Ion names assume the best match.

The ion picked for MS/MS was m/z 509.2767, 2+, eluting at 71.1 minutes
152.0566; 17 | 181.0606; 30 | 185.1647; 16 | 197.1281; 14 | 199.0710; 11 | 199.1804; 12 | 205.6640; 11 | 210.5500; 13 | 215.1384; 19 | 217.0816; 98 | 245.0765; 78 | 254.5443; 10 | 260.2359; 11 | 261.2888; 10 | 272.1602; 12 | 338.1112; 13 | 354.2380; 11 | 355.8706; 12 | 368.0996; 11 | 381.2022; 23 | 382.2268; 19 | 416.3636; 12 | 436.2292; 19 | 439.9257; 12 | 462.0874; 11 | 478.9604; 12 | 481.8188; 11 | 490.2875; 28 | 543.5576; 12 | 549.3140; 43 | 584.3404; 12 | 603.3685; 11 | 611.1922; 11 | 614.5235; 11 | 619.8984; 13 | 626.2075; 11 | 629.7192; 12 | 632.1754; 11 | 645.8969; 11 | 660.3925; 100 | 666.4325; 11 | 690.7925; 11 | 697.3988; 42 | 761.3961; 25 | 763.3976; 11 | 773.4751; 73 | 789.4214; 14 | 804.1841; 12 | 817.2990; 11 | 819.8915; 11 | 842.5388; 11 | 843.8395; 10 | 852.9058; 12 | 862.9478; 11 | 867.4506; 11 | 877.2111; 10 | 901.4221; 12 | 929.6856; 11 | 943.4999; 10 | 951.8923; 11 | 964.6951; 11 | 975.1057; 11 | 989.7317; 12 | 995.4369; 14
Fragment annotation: y6 = 660.3925, a2 = 217.0816, b2 = 245.0765, y7 = 773.4751, y4 = 490.2875, internal GIT = 272.1602, y5 = 603.3685
Interpretation: DELGITLEK (prob. 0.99)
Modifications: none; Chemical formula: C44H76N10O17; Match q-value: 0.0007; Neutral mass: 1016.539 Da; Residues whose order the peaks leave open: D1-E2, T6-K9

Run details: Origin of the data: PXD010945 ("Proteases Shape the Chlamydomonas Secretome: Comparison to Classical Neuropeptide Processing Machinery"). The sample under study is from Chlamydomonas reinhardtii. Sample details: material: soluble secretome of mating gametes; extract: SDS-PAGE gel slice, tryptic digest. The digestion used trypsin. Tandem mass spectra were obtained on Orbitrap Fusion.